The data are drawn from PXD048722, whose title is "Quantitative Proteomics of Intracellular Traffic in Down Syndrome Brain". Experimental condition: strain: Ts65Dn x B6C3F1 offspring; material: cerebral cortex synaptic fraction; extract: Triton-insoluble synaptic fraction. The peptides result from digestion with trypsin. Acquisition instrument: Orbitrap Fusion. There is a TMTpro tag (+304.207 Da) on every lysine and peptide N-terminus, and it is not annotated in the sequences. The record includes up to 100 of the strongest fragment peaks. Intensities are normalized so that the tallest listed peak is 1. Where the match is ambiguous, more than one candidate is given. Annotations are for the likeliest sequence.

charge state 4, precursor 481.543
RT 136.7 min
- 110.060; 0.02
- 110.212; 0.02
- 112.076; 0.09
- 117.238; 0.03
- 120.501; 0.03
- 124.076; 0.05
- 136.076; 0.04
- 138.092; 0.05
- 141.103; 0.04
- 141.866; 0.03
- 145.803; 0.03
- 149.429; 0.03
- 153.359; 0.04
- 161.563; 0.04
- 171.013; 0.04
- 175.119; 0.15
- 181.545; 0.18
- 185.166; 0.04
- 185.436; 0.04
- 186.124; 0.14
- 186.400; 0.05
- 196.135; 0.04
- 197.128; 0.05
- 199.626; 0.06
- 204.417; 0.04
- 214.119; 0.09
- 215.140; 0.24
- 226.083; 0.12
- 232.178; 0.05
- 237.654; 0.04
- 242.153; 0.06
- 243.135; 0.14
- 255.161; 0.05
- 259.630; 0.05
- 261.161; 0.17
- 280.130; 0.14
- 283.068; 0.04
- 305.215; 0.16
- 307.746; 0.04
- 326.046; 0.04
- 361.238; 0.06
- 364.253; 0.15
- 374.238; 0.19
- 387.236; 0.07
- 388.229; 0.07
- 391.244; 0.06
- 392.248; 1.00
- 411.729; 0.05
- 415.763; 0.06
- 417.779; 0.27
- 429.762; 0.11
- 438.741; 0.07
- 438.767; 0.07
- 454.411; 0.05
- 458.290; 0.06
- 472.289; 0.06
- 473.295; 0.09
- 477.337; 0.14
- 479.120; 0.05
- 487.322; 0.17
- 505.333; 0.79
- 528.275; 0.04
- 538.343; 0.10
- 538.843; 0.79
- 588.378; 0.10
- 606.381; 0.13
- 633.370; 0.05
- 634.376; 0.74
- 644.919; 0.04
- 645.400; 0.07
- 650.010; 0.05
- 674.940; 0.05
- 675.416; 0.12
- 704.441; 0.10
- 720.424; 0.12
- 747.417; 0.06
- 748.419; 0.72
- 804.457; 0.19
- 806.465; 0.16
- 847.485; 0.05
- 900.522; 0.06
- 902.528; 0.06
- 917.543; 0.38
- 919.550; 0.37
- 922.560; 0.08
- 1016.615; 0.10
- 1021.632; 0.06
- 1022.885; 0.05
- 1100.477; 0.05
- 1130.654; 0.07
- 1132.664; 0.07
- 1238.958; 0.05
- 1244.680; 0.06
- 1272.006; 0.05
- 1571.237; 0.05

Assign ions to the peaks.
175.12 is y1; 186.12 is int. NV-CO; 214.12 is int. NV; 215.14 is int. LE-CO; 243.14 is int. LE; 305.22 is whole tag; 361.24 is y3(2+); 364.25 is a1; 392.25 is b1; 417.78 is y4(2+); 473.30 is y5-H2O(2+); 477.34 is a2; 487.32 is b2-H2O; 505.33 is b2; 538.84 is y6(2+); 588.38 is y7(2+); 606.38 is a3; 634.38 is b3; 645.40 is y8(2+); 704.44 is y3-NH3; 720.42 is a4; 748.42 is b4; 847.49 is b5

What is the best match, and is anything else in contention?
SLENVLEINKR
Confidence in the match: 99%

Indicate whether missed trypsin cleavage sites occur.
Cleavage was missed after K10, for a total of 1.

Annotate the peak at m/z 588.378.
The peak at m/z 588.378 belongs to y7(2+), i.e. the last 7 residues (VLEINKR), charge 2+.

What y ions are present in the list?
y1, y3, y4, y6, y7 and y8.